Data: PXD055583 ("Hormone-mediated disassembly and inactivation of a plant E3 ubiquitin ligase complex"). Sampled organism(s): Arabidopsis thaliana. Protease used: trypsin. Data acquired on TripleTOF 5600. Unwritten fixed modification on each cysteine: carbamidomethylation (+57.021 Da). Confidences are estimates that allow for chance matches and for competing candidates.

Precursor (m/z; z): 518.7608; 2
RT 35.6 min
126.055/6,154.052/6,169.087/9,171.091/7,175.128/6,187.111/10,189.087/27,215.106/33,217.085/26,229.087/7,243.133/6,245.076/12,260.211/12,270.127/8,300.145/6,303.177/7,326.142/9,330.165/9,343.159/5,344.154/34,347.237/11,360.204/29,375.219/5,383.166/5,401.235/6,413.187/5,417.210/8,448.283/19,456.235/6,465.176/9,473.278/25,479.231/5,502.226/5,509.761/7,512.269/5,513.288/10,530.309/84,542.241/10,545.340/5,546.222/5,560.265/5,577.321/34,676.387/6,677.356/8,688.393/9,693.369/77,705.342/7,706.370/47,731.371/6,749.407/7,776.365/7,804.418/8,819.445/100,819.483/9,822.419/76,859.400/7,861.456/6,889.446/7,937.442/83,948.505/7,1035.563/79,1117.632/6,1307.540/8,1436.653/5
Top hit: VDEYGLGQR
Chance of being right: 99%
Modifications: none; Chemical formula: C44H69N13O16; Monoisotopic mass: 1035.4985 Da; Mass error: +8.2 ppm; Matched intensity: 44%; From protein: Coatomer subunit gamma (At4g34450, Q0WW26); Protein positions: 794-802; Observed mass: 1035.507 Da; Residues the ladder does not order: Q8-R9
Peak identities:
126.055/6 <?>,154.052/6 <?>,169.087/9 <?>,171.091/7 <?>,175.128/6 <?>,187.111/10 <a2>,189.087/27 <?>,215.106/33 <b2>,217.085/26 <?>,229.087/7 <?>,243.133/6 <?>,245.076/12 <?>,260.211/12 <?>,270.127/8 <?>,300.145/6 <?>,303.177/7 <y2>,326.142/9 <b3-H2O>,330.165/9 <?>,343.159/5 <?>,344.154/34 <b3>,347.237/11 <?>,360.204/29 <y3>,375.219/5 <?>,383.166/5 <?>,401.235/6 <?>,413.187/5 <?>,417.210/8 <?>,448.283/19 <?>,456.235/6 <?>,465.176/9 <?>,473.278/25 <y4>,479.231/5 <?>,502.226/5 <?>,509.761/7 <prec-H2O^2>,512.269/5 <?>,513.288/10 <y5-NH3>,530.309/84 <y5>,542.241/10 <?>,545.340/5 <?>,546.222/5 <b5-H2O>,560.265/5 <?>,577.321/34 <?>,676.387/6 <?>,677.356/8 <?>,688.393/9 <?>,693.369/77 <y6>,705.342/7 <?>,706.370/47 <?>,731.371/6 <?>,749.407/7 <?>,776.365/7 <?>,804.418/8 <y7-H2O>,819.445/100 <?>,819.483/9 <?>,822.419/76 <y7>,859.400/7 <?>,861.456/6 <?>,889.446/7 <?>,937.442/83 <y8>,948.505/7 <?>,1035.563/79 <?>,1117.632/6 <?>,1307.540/8 <?>,1436.653/5 <?>